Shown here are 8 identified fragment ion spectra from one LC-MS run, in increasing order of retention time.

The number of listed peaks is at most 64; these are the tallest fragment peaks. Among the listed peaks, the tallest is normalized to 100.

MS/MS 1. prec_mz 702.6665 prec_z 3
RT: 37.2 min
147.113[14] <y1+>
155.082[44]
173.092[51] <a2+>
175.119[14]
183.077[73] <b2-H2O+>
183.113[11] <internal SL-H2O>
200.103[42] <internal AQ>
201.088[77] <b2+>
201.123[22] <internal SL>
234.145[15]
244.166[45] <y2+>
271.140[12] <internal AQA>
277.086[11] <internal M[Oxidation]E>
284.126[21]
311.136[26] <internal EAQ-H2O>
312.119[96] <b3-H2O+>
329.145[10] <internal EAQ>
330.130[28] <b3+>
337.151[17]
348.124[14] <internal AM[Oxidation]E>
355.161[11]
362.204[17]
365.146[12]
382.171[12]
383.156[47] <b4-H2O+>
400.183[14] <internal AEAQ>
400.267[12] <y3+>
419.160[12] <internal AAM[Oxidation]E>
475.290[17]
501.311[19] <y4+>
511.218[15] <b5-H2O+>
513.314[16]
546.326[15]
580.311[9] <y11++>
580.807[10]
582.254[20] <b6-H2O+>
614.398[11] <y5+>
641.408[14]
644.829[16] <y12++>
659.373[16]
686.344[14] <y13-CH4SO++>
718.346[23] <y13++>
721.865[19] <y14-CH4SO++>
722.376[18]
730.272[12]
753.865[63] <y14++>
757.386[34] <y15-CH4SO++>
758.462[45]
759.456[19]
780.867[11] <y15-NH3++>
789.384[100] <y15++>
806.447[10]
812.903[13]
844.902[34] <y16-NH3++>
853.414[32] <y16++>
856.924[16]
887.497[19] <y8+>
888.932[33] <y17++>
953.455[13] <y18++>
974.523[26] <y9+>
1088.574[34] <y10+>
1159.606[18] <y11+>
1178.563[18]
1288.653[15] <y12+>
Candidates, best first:
  EAEAQAAM[Oxidation]EANSEGSLTRPK | firm, 99%

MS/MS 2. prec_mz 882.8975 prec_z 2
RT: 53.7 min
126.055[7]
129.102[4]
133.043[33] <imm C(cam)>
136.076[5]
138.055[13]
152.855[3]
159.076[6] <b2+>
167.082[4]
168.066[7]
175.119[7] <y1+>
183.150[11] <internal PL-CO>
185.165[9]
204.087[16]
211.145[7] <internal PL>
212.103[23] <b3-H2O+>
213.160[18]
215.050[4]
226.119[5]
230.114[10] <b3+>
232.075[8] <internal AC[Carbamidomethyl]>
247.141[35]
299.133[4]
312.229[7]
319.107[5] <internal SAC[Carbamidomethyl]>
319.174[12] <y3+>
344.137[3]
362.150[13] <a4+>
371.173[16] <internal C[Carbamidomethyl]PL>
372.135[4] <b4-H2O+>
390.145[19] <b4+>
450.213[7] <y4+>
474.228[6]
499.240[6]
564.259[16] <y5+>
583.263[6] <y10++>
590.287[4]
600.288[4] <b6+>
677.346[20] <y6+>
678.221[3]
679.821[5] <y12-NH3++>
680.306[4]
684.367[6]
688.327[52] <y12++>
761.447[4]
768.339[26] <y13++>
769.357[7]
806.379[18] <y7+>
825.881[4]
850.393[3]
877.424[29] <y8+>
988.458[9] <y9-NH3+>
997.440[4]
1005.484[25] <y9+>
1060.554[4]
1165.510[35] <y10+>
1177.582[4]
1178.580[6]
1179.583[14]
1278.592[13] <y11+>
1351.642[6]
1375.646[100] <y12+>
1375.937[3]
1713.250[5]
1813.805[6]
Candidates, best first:
  ASAC[Carbamidomethyl]PLC[Carbamidomethyl]QAELNMGSR | firm, 99%

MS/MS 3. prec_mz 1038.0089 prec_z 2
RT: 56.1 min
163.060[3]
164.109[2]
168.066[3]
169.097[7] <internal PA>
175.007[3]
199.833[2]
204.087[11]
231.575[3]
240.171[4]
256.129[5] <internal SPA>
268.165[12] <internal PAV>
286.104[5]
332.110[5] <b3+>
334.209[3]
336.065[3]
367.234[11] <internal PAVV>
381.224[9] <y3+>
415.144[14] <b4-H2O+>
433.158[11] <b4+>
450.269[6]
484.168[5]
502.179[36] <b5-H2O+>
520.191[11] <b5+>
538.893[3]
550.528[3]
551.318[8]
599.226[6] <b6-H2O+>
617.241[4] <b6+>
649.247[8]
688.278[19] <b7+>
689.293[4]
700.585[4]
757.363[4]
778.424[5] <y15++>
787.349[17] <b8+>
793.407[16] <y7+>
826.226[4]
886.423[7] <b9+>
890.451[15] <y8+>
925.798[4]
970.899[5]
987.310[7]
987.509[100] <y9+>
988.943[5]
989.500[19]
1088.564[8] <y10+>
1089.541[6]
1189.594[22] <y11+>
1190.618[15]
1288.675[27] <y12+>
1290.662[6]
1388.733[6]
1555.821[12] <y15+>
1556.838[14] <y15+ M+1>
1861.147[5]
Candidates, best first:
  [Acetyl]-SSDTSPAVVTTPPPPSMPHK | firm, 99%

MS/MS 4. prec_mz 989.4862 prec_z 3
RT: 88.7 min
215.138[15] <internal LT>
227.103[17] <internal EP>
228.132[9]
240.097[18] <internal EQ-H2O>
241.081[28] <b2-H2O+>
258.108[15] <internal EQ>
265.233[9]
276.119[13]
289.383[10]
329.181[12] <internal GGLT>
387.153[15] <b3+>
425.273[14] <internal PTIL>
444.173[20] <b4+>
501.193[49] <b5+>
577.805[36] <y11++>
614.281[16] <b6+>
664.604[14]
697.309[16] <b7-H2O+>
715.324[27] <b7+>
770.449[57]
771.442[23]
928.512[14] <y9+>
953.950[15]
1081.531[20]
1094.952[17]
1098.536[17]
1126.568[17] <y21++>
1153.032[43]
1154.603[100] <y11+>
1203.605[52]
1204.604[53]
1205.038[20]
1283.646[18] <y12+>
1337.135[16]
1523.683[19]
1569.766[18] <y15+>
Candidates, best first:
  [Acetyl]-SEQGGLTPTILEEGQTEPESAPENGILK | good, 90%

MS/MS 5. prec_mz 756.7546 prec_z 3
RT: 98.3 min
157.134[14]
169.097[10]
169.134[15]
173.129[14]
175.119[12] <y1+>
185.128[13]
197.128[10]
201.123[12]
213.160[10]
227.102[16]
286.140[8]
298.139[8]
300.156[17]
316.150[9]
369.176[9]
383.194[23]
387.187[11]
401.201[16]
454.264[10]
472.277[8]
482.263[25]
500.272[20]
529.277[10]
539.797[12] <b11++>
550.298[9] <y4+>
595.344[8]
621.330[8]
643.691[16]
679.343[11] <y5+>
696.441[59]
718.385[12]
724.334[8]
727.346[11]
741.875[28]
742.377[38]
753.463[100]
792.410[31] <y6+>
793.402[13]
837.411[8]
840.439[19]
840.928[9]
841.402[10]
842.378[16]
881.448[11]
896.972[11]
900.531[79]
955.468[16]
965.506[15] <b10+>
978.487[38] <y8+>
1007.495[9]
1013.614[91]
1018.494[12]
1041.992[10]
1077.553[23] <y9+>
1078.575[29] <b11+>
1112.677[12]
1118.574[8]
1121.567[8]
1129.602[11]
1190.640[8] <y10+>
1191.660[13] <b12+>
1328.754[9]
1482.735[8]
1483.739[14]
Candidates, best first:
  KIPPGAEASNILVGELEFLDR | good, 90%
Further peaks fit a co-eluting peptide: ALDTVLFGPPLLTR, charge 2, m/z 756.95; its peaks: b2+ = 185.128 | b3+ = 300.156 | b4+ = 401.201 | b5+ = 500.272 | y6+ = 696.441 | y7+ = 753.463 | y8+ = 900.531 | y9+ = 1013.614 | y10+ = 1112.677 | y12+ = 1328.754

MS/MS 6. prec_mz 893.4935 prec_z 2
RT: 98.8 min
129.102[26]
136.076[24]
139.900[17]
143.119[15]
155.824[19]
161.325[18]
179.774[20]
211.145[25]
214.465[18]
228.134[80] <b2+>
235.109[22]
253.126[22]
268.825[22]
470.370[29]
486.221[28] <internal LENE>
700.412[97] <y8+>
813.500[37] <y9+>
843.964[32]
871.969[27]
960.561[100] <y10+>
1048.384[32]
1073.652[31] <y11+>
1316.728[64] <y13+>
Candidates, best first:
  LNLENEIFIGGLVGAAR | good, 90%

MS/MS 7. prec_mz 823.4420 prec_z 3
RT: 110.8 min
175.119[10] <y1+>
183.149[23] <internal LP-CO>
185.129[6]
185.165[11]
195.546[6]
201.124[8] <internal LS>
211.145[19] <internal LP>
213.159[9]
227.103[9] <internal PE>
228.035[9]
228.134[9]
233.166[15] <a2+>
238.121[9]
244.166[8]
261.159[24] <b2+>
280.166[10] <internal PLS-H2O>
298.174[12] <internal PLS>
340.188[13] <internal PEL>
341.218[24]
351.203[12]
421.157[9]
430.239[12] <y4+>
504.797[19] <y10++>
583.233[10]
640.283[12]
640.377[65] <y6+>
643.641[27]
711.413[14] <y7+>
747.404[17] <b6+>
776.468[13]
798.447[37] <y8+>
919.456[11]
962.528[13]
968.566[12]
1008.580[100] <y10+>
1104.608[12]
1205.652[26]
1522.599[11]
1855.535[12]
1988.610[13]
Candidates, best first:
  FLFPELPEEGSTIPLSAPLPTGR | good, 90%

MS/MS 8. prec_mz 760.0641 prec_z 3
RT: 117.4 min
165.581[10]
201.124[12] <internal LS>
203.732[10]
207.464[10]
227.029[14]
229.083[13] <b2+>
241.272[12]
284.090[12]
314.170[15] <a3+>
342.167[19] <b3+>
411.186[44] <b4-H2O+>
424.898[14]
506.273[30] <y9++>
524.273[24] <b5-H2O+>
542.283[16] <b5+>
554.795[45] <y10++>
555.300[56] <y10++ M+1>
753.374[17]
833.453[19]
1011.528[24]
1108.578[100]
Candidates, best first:
  [Acetyl]-ADLSLVDALTEPPPEIEGEIK | good, 90%

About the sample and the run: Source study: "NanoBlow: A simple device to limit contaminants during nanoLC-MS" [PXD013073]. Sample organism: Mus musculus. Recorded for this sample: material: brain tryptic digest; dose: 100 ng peptide injected. Protease used: trypsin. The peptide ions were fragmented by HCD; the mass spectrometer was Q Exactive.